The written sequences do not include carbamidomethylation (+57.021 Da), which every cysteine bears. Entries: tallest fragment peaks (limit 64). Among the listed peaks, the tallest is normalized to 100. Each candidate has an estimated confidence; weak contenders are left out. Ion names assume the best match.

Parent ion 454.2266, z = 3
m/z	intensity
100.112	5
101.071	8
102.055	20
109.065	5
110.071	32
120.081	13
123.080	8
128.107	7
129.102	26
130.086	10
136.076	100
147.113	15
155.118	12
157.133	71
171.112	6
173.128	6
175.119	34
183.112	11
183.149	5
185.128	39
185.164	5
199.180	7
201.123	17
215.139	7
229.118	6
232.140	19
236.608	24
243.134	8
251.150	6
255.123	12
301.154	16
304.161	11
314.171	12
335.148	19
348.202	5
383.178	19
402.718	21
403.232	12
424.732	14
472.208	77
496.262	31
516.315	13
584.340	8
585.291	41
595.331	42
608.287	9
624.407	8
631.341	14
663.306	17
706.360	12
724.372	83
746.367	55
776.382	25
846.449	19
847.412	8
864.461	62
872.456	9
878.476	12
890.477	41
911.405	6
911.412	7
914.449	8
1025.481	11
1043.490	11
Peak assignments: 102.055 Imm-E, 110.071 Imm-H, 136.076 Imm-Y, 175.119 y1, 236.608 y3^2+, 301.154 b2-NH3, 335.148 y2, 472.208 y3, 585.291 y4, 776.382 b6, 914.449 y7, 1025.481 y8-H2O, 1043.490 y8
Proposed peptide: [+26.0157]-YKESELIHCR
Assignment confidence: likely

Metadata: Sample organism: Nicotiana benthamiana. The proteins underwent trypsin digestion. Where isotope peaks gave a fragment's charge, it was converted to its singly charged m/z.